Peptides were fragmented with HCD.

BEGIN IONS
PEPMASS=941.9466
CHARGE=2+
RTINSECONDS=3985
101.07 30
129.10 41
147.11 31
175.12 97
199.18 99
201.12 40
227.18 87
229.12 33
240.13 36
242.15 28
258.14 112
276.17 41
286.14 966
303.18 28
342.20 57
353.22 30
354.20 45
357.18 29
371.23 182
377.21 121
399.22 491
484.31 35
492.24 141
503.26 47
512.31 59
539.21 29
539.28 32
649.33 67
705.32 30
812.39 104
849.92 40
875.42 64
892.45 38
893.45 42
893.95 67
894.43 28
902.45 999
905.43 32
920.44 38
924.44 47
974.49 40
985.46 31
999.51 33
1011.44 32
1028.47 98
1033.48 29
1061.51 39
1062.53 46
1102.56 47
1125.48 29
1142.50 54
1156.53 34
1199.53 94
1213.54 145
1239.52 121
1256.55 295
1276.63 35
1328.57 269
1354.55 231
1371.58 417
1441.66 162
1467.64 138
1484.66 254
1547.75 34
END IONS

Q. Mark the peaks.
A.
y1 175.12
y2 276.17
y3 377.21
y4 492.24
y5 649.33
y6 812.39
y8 1028.47
y9 1142.50
y10 1199.53
y11 1256.55
y12 1371.58
y13 1484.66
b3 286.14
b4 399.22
b5 512.31
y8-NH3 1011.44
y9-NH3 1125.48
y11-NH3 1239.52
y12-NH3 1354.55
y13-NH3 1467.64
b10-H2O 924.44
a3 258.14
a4 371.23
a5 484.31
internal II-CO 199.18
internal DI-CO 201.12
internal II 227.18
internal DI 229.12
internal DII 342.20

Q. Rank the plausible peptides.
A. GDIIIDGGNSEYR[+0.9840]DTTR
Probability correct: 0.99

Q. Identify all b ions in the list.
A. b3, b4 and b5.

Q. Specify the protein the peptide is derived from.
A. 6-phosphogluconate dehydrogenase, decarboxylating (PGD, P52209), residues 95 to 111.

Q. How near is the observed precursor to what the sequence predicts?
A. The computed m/z is 941.9425; the error is therefore +4.4 ppm.

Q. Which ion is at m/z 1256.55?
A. The identity of the m/z 1256.55 peak is y11: the last 11 residues (GGNSEYRDTTR), charge 1+.